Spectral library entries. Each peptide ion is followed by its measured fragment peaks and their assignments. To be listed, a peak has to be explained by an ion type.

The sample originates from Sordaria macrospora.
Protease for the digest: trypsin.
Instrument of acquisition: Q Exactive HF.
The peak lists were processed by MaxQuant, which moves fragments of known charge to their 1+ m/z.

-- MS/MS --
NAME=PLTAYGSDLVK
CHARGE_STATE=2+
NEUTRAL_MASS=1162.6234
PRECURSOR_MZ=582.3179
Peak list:
	84.081|14 (imm(K-NH3))
	86.097|92 (imm(L/I))
	129.102|22 (y1-H2O)
	130.087|12 (y1-NH3)
	136.076|25 (imm(Y))
	147.113|23 (y1)
	155.082|4 (internal-TA-H2O)
	173.092|7 (internal-TA)
	183.149|100 (a2)
	185.166|9 (internal-LV-CO)
	197.129|5 (internal-LT-H2O)
	211.144|42 (b2)
	213.159|5 (internal-LV)
	215.140|7 (internal-LT)
	246.182|10 (y2)
	294.182|8 (b3-H2O)
	312.191|18 (b3)
	359.263|8 (y3)
	365.220|7 (b4-H2O)
	383.230|10 (b4)
	423.151|5 (internal-YGSD)
	468.733|5 (y9-NH3^2+)
	618.349|23 (y6)
	781.409|33 (y7)
	805.376|5 (b8)
	852.448|24 (y8)
	953.494|84 (y9)
	1049.549|8 (y10-NH3)
	1066.581|22 (y10)
How sure: 99%

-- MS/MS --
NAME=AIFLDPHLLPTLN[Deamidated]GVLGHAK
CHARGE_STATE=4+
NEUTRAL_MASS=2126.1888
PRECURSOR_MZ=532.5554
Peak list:
	157.134|72 (a2)
	171.113|5 (internal-LG)
	181.096|3 (internal-PT-H2O)
	185.129|22 (b2)
	195.087|2 (internal-GH)
	199.108|3 (internal-PT)
	209.104|3 (internal-HA)
	218.151|2 (y2)
	229.118|2 (internal-LD)
	233.165|28 (internal-IF-CO)
	235.120|18 (internal-PH)
	251.150|2 (internal-HL)
	261.160|13 (internal-IF)
	266.124|3 (internal-GHA)
	308.171|7 (internal-LGH)
	332.197|8 (b3)
	348.203|16 (internal-PHL)
	350.146|3 (internal-DPH)
	355.209|10 (y3)
	376.186|16 (internal-FLD)
	379.208|2 (internal-LGHA)
	412.230|33 (y4)
	427.219|2 (internal-PTLN[Deamidated])
	455.261|3 (y9^2+)
	461.287|25 (internal-PHLL)
	463.229|9 (internal-LDPH)
	525.315|45 (y5)
	624.381|11 (y6)
	659.386|9 (internal-PHLLPT)
	681.403|32 (y7)
	775.437|2 (y15-H2O^2+)
	784.445|3 (y15^2+)
	796.433|100 (y8)
	892.494|2 (y9-NH3)
	909.514|18 (y9)
	1010.555|6 (y10)
	1089.600|5 (y11-H2O)
	1107.620|12 (y11)
How sure: 99%